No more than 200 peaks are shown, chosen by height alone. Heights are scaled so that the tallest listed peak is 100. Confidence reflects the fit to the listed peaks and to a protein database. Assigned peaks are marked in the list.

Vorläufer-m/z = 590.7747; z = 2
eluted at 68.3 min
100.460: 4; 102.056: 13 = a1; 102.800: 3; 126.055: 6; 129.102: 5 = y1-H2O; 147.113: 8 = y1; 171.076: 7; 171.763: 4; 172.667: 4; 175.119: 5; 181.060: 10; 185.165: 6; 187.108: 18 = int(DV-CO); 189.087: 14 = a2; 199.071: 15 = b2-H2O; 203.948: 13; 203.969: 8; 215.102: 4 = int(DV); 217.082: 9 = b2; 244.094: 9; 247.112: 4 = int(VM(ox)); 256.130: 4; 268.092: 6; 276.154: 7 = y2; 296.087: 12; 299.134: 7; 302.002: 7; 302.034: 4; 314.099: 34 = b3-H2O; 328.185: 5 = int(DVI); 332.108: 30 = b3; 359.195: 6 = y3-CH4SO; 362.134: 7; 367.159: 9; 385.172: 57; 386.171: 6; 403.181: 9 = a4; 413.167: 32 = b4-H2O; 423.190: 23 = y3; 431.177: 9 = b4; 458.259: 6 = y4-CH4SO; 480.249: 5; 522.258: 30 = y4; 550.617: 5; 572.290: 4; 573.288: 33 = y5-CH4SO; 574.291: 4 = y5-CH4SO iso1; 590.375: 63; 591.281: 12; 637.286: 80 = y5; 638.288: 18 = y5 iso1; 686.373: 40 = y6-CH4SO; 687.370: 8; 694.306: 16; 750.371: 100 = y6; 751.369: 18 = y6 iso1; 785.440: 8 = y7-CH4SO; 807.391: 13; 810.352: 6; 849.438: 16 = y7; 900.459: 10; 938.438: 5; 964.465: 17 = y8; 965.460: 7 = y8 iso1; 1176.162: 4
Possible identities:
1. ESDVIDVM(ox)EK (secure)
PTMs: oxidation on M8
Precursor mass error: +1.6 ppm
Matched intensity: 64%
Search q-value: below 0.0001
From protein: Sorbin and SH3 domain-containing protein 2 (SORBS2, O94875)
Position in protein: 1064-1073
Organism: Homo sapiens

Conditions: The sample originates from Homo sapiens. Recorded for this sample: run type: pooled QC; method: Q Exactive HF-X, label-free data-dependent acquisition, unfractionated. Cleavage enzyme: trypsin. Fragmentation | HCD.